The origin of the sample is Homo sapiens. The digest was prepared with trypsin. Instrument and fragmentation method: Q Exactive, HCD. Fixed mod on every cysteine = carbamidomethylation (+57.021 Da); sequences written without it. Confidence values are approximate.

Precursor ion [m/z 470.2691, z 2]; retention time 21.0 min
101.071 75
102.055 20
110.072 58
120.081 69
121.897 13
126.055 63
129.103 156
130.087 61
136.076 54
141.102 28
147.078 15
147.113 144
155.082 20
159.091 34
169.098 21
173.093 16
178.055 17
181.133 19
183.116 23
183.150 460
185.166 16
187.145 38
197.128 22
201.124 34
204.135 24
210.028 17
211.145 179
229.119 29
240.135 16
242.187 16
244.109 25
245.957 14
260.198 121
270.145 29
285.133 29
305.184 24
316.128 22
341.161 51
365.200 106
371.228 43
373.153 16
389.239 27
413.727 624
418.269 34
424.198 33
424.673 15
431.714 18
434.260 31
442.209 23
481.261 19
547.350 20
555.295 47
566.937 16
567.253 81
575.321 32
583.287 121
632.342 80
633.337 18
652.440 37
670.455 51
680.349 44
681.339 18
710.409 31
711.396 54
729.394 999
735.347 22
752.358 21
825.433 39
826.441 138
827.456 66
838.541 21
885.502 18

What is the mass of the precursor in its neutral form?
938.524 Da, found by subtracting 1.00728 from the m/z and multiplying the difference by 2.

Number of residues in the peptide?
Residue count: 8.

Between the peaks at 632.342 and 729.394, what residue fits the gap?
Gap of 97.052 observed, consistent with residue mass 97.053 for proline (P).

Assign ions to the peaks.
y1 +K = 147.113, y2 +I = 260.198, y3 +E = 389.239, y4 +W = 575.321, y5 +G = 632.342, y6 +P = 729.394, y6++ = 365.200, y7 +P = 826.441, y7++ = 413.727, b2 +LP = 211.145, y1-H2O = 129.103, y1-NH3 = 130.087, y2-H2O = 242.187, y3-H2O = 371.228, a2 = 183.150, PG internal = 155.082, GW internal = 244.109, WE internal = 316.128, PGW internal = 341.161, GWE internal = 373.153, PGWEI internal = 583.287, immonium E = 102.055, immonium W = 159.091

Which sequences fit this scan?
LPPGWEIK (0.99)

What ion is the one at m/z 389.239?
The peak at m/z 389.239 belongs to y3, i.e. the last 3 residues (EIK), charge 1+.

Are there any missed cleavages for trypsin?
Missed cleavages: none.